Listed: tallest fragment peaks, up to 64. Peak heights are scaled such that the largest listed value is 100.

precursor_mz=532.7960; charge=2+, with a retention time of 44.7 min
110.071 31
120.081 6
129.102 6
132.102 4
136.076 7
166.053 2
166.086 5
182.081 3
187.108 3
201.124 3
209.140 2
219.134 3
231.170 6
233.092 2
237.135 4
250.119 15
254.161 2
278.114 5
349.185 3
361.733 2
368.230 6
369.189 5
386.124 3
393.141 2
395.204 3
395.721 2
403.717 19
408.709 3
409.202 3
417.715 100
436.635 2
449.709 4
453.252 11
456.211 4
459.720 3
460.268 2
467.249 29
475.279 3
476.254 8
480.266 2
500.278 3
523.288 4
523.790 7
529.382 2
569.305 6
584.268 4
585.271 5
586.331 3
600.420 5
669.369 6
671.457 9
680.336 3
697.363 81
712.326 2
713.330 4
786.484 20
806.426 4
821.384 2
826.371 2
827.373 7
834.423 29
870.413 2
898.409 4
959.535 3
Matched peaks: 110.071 = immonium H; 132.102 = y1; 201.124 = SL internal; 231.170 = y2; 237.135 = b2-NH3; 254.161 = b2; 349.185 = b6^2; 368.230 = y3; 369.189 = b3; 408.709 = b7-H2O^2; 409.202 = b7-NH3^2; 417.715 = b7^2; 467.249 = b8^2; 523.790 = precursor-H2O^2; 569.305 = b5; 669.369 = a6; 680.336 = b6-NH3; 697.363 = b6; 806.426 = a7; 834.423 = b7
First choice: RPDSLQHVL
Confidence: confident, 99%
Mods: none
Chemical formula: C46H77N15O14
Calculated monoisotopic mass: 1063.5774 Da
Error: +0.0 ppm
Cleavages seen: 6 of 8
Protein: Complement factor D (CFD, P00746)
Position in protein: 162-170
Species: Homo sapiens
Observed mass: 1063.577 Da
Order not shown by the fragments: R1-P2, S4-L5
Probably co-isolated: NYDAALRKI/2 at m/z 532.30, with 278.114 = b2; 393.141 = b3; 529.382 = y4; 600.420 = y5; 671.457 = y6; 786.484 = y7

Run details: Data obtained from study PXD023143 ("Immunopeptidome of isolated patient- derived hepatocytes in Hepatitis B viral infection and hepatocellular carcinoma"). The sample was sourced from Homo sapiens. Experimental condition: extract: HLA-I bound peptides (immunoprecipitation). Keep in mind that nobody digested this sample with a protease before measuring it. Instrument = Orbitrap Fusion Lumos; fragmentation = HCD.